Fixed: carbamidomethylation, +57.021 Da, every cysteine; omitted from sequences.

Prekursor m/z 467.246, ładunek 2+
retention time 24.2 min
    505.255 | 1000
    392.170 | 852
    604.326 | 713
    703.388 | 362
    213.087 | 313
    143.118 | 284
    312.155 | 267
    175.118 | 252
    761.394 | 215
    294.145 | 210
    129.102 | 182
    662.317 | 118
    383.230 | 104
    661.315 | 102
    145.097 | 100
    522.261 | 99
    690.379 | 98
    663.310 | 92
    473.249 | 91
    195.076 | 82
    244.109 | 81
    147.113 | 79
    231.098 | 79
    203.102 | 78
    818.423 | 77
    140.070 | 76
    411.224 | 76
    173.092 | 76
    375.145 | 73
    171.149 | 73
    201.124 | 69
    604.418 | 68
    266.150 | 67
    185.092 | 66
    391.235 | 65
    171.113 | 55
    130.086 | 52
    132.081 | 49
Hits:
1. ETVVLGCR (prob. 99%)
Explained intensity: 66%
Cleavages seen: 5 of 7
Neutral mass: 932.477 Da
Order taken from the database: E1-T2, G6-C7
Ions assigned:
int LG-CO	143.118
int LG	171.113
y1	175.118
int TV	201.124
a2	203.102
b2-H2O	213.087
b2	231.098
b3-H2O	312.155
y3-NH3	375.145
y3	392.170
b4-H2O	411.224
y4	505.255
y5	604.326
y6	703.388

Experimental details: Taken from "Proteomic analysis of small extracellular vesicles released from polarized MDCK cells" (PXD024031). In terms of species, the sample is from Canis lupus familiaris. Serum-free media cleared by stepwise centrifugation and 0.22 µm filtration; sEVs pelleted by ultracentrifugation (P100); TCA precipitation; DTT/iodoacetic acid; trypsin; SCX and C18 tip cleanup; EASY-nLC 1200 with Q Exactive Plus, data-dependent MS/MS. Conditions of this sample: strain: MDCK; material: small extracellular vesicles (100,000 g pellet) from conditioned medium; medium: culture medium without fetal bovine serum. The protease used was trypsin.